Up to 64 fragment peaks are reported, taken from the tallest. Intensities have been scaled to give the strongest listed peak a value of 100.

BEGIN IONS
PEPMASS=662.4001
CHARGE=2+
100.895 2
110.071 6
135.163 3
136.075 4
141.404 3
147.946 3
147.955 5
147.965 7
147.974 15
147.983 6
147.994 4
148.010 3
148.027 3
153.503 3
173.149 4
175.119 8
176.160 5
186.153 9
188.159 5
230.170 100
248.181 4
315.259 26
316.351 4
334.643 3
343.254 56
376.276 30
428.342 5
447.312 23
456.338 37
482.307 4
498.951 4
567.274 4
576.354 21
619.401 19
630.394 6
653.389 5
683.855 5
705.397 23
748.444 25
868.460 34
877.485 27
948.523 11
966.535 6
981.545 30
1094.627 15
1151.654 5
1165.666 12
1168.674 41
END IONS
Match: [TMT6plex]-LIYEEAK[TMT6plex]
Confidence in the match: 85%
Could also be: [TMT6plex]-LLYEEAK[TMT6plex] (15%)
The I/L forms fit the peaks equally well.
Molecular formula: C56[13C]8H104N10[15N]2O17; Monoisotopic mass: 1322.7851 Da; Error: +0.4 ppm; Explained intensity: 70%; Bonds covered: 6 of 6; Order taken from the database: none
Annotated peaks for the leading candidate:
- Y immonium, 136.075
- intact tag, 230.170
- a1, 315.259
- b1, 343.254
- y1, 376.276
- a2, 428.342
- y2, 447.312
- b2, 456.338
- y3, 576.354
- b3, 619.401
- precursor-18^2, 653.389
- y4, 705.397
- b4, 748.444
- y5, 868.460
- b5, 877.485
- b6, 948.523
- y6, 981.545

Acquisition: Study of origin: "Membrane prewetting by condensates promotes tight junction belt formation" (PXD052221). organism=Canis lupus familiaris. Sample conditions: strain: MDCK-II. Peptides were produced with trypsin as the protease. Instrument: Orbitrap Fusion Lumos.